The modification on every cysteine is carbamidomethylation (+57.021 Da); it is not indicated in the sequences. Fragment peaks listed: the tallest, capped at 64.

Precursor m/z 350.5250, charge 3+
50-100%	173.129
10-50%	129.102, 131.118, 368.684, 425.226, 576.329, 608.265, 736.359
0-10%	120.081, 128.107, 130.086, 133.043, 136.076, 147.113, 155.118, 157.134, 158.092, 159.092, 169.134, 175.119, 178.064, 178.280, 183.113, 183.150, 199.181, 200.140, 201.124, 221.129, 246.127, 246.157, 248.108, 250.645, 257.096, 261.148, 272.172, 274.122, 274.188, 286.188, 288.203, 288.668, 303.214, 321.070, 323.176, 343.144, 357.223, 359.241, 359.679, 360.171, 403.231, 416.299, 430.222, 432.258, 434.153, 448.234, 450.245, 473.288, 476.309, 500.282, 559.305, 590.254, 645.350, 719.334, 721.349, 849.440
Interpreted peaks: y1-H2O+ 129.102; y1-NH3+ 130.086; immonium C(cam) 133.043; y1+ 147.113; a2+ 173.129; b2-H2O+ 183.113; y3-NH3++ 200.140; b2+ 201.124; LC-CO internal 246.127; LC internal 274.122; y2-NH3+ 286.188; y4++ 288.668; y2+ 303.214; CC internal 321.070; y5-NH3++ 360.171; y5++ 368.684; y3+ 416.299; y6++ 425.226; CLR internal 430.222; LCC internal 434.153; y4-NH3+ 559.305; y4+ 576.329; CCLR internal 590.254; y5-NH3+ 719.334; y5+ 736.359; y6+ 849.440
Peptide: SILCCLRK - 0.99
Mods: only the fixed ones
Calculated mass: 1048.5522 Da
Bonds covered: 6 of 7
From protein: Prostaglandin E synthase 3 (Ptges3, Q9R0Q7)

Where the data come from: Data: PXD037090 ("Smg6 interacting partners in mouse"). The sample was obtained from Mus musculus. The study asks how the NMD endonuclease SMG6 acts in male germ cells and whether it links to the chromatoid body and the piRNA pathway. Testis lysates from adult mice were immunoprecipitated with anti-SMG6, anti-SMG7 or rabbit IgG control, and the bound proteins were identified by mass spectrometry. Conditions of this sample: material: chromatoid body from testis; genotype: Smg6 germ-cell conditional knockout (Ngn3-Cre); extract: DDX4 immunoprecipitation (chromatoid body isolation). Enzymatic digestion was performed using trypsin. Instrument and fragmentation method: LTQ Orbitrap Elite, HCD.